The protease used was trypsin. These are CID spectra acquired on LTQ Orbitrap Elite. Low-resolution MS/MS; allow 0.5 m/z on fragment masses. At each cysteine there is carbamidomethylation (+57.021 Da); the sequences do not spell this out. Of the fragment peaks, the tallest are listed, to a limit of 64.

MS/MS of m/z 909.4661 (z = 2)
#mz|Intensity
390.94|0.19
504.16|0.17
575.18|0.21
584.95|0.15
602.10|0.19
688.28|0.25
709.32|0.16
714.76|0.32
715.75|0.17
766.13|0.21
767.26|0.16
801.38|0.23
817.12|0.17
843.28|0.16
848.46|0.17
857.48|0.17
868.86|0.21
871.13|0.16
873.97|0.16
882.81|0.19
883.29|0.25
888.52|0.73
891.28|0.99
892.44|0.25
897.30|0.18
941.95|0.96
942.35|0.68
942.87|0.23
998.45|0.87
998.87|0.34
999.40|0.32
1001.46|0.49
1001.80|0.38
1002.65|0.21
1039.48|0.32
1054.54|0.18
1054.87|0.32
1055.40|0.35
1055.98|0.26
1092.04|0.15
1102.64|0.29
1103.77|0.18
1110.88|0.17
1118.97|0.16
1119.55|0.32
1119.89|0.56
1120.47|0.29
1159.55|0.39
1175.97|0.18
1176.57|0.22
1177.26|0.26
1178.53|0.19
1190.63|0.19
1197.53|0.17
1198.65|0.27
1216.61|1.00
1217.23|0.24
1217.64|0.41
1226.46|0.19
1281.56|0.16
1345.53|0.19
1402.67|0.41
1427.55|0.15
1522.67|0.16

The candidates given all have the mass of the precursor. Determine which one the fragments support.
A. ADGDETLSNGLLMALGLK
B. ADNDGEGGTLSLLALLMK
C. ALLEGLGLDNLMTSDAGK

Best fit: B

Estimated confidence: 99%
Peak annotations:
390.94	y3
504.16	y4
575.18	y5
584.95	b6-NH3
602.10	b6
688.28	y6
801.38	y7
817.12	b9
873.97	y17²⁺
888.52	y8
1001.46	y9
1102.64	y10
1103.77	y10 isotope
1159.55	y11
1198.65	y12-H2O
1216.61	y12
1226.46	b13-NH3
1345.53	y13
1402.67	y14
1427.55	b15
1522.67	b16-H2O